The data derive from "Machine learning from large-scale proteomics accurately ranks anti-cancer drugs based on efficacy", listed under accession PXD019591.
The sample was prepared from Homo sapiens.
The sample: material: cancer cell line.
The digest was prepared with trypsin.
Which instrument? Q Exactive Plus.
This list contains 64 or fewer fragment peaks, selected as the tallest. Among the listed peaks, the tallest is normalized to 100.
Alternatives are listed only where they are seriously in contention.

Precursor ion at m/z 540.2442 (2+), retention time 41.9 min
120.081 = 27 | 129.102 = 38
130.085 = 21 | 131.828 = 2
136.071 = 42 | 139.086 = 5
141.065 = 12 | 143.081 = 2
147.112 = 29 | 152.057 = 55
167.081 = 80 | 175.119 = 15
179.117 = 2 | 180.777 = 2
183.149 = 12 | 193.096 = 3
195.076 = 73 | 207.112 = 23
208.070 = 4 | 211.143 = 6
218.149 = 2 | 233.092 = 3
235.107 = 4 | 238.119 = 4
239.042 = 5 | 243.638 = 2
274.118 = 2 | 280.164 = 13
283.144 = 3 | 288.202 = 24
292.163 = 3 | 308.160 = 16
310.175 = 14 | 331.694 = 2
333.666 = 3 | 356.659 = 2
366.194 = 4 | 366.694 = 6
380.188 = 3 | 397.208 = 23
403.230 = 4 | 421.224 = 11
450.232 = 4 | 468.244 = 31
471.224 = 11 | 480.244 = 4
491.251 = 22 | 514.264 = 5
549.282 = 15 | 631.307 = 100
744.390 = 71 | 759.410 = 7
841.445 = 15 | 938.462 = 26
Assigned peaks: [(147.112, "y1"), (310.175, "y2"), (397.208, "y3"), (468.244, "y4"), (631.307, "y5"), (744.390, "y6"), (841.445, "y7"), (421.224, "y7++"), (239.042, "b2"), (129.102, "y1-H2O"), (130.085, "y1-NH3"), (292.163, "y2-H2O"), (450.232, "y4-H2O"), (141.065, "b2-H3PO4"), (238.119, "b3-H3PO4"), (514.264, "b5-H3PO4"), (491.251, "p-H3PO4++"), (183.149, "internal PL-CO"), (207.112, "internal YA-CO"), (211.143, "internal PL"), (235.107, "internal YA")]
Proposed peptides:
1) AS[Phospho]PLYASYK [99%]
Mods: phosphorylation on S2 | Precursor mass error: +0.2 ppm | Matched intensity: 49% | Precursor neutral mass: 1078.474 Da | Order taken from the database: A1-S2